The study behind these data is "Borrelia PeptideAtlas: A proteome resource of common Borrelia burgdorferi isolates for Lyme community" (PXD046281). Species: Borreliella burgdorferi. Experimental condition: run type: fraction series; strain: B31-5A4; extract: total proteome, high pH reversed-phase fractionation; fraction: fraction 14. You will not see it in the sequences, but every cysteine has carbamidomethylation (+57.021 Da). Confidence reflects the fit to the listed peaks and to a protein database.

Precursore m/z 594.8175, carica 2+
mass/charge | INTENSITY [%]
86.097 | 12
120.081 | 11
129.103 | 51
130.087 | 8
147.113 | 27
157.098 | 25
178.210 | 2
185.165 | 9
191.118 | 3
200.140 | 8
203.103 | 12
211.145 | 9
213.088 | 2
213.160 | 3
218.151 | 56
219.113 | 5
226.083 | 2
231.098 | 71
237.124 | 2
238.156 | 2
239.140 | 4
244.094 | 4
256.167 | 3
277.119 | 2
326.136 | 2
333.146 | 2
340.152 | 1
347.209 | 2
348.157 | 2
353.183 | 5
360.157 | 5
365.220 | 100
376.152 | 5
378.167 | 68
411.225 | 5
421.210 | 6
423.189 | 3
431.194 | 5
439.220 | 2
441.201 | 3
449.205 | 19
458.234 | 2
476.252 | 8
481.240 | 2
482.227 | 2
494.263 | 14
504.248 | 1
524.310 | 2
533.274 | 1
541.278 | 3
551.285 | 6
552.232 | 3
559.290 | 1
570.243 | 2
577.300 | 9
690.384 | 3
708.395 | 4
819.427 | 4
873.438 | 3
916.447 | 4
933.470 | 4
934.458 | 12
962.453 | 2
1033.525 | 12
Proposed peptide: (pyro)-ENKNKVEFAK, fairly high
Chemical formula: C53H85N15O16; Monoisotopic mass: 1187.6299 Da; Error: -7.9 ppm; Share of listed intensity explained: 43%; Bonds covered: 5 of 9; Precursor neutral mass: 1187.620 Da
Explained peaks: 120.081 imm F, 129.103 y1-H2O, 130.087 y1-NH3, 147.113 y1, 200.140 y2-H2O, 218.151 y2, 226.083 b2, 347.209 y3-H2O, 348.157 EFA internal, 365.220 y3, 476.252 y4-H2O, 494.263 y4